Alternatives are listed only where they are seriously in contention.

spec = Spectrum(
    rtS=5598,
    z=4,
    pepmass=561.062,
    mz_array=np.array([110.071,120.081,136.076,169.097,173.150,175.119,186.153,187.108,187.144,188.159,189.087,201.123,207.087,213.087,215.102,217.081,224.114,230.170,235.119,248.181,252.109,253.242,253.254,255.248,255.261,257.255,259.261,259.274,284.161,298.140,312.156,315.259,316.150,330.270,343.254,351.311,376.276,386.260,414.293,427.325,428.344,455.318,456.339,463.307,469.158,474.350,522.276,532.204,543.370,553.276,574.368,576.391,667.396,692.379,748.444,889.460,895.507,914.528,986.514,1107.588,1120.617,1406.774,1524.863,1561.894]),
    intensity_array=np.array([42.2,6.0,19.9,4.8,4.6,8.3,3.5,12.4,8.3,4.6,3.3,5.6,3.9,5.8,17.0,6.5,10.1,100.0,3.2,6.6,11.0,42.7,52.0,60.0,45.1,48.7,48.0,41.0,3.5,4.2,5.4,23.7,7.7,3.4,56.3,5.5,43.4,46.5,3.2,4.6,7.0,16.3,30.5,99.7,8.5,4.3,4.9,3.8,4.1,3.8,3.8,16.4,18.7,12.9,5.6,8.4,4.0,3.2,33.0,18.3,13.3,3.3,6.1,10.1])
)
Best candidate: VDTINHPK(+229.16)PDFGDISK(+229.16)
ID confidence: very high
Elemental formula: C95[13C]8H163N23[15N]2O30; Theoretical neutral mass: 2240.2207 Da; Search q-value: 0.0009; Protein match: Arginine kinase (MGAL_10B039074, A0A8B6G3L2); Residues: 108-123; Species: Mytilus galloprovincialis; Observed mass: 2240.219 Da; Stretches of unproven order: V1-D2, I4-H6, P7-K8, P9-D10, G12-D13
Fragment matches:
376.28  y1
463.31  y2
576.39  y3
748.44  y5
895.51  y6
1107.59  y8
1561.89  y10
215.10  b2
316.15  b3
298.14  b3-H2O
187.11  a2
532.20  PDFGD internal
667.40  PK(+229.16)PD internal
110.07  imm(H)
120.08  imm(F)
230.17  tag ion

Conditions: Sampled organism(s): Mytilus galloprovincialis. The study tests how two cryoprotectants, dimethyl sulfoxide and ethylene glycol, affect Mediterranean mussel oocytes, either alone with flash freezing or followed by monitored slow freezing, against seawater controls. Oocytes from four females were split into five treatments. The 20 samples were TMT-labelled and pooled, so each run holds a mix of conditions. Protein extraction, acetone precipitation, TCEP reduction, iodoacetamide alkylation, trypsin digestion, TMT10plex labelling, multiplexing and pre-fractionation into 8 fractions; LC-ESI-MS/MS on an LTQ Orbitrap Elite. The sample: material: oocytes; multiplexed conditions: seawater control, DMSO 1.5 M, ethylene glycol 1.5 M, each cryoprotectant with flash freezing or monitored slow freezing; fraction: 4. The digestion used trypsin. MS/MS acquired on LTQ Orbitrap Elite.